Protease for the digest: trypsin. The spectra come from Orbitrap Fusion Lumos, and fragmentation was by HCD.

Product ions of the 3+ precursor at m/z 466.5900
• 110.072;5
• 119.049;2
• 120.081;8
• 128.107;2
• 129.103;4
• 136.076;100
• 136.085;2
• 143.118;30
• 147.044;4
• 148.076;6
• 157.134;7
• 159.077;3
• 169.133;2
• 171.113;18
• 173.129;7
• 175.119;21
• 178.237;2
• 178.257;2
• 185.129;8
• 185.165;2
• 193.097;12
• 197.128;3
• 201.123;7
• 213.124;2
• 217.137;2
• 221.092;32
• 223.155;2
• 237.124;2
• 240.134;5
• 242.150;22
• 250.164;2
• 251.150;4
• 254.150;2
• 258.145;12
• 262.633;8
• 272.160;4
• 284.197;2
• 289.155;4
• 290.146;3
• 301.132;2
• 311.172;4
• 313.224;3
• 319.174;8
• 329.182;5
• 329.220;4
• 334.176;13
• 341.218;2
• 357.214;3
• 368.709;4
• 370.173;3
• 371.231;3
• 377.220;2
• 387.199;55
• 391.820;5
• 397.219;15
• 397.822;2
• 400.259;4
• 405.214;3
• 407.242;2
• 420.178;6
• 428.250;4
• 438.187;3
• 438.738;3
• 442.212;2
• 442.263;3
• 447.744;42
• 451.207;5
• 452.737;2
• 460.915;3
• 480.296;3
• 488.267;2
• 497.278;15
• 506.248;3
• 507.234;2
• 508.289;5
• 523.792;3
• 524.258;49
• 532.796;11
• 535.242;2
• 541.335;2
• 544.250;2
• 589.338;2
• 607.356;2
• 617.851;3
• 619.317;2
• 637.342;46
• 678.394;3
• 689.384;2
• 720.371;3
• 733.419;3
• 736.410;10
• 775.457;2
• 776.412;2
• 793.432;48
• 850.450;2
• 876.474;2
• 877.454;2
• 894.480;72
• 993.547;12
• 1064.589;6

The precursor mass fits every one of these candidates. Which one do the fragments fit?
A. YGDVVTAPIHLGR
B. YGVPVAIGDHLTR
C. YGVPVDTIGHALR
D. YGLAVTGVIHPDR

Candidate D: YGLAVTGVIHPDR. Matching the b and y ions to the spectrum gives 4 for A, 4 for B, 4 for C and 22 for D.

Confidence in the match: 99%
Peak identities: immonium H at 110.07; immonium Y at 136.08; int GL-CO at 143.12; int LA-CO at 157.13; int TG at 159.08; int GL at 171.11; int VT-CO at 173.13; y1 at 175.12; int LA at 185.13; a2 at 193.10; int VT at 201.12; b2 at 221.09; int IH-CO at 223.16; int VTG-H2O at 240.13; int GLA at 242.15; int IH at 251.15; int AVT-H2O at 254.15; int VTG at 258.15; y4++ at 262.63; int AVT at 272.16; int LAV at 284.20; y2 at 290.15; y5++ at 319.17; int AVTG at 329.18; b3 at 334.18; int GLAV at 341.22; int VTGV at 357.21; y6++ at 368.71; y3-NH3 at 370.17; int TGVI at 371.23; a4 at 377.22; y3 at 387.20; y7++ at 397.22; b4 at 405.21; int GVIH at 407.24; y8-H2O++ at 438.74; y8++ at 447.74; p-NH3+++ at 460.92; y9++ at 497.28; y4-H2O at 506.25; y4-NH3 at 507.23; y10-H2O++ at 523.79; y4 at 524.26; y10++ at 532.80; y11++ at 589.34; y12++ at 617.85; y5 at 637.34; y6 at 736.41; y7-NH3 at 776.41; y7 at 793.43; y8-H2O at 876.47; y8-NH3 at 877.45; y8 at 894.48; y9 at 993.55; y10 at 1064.59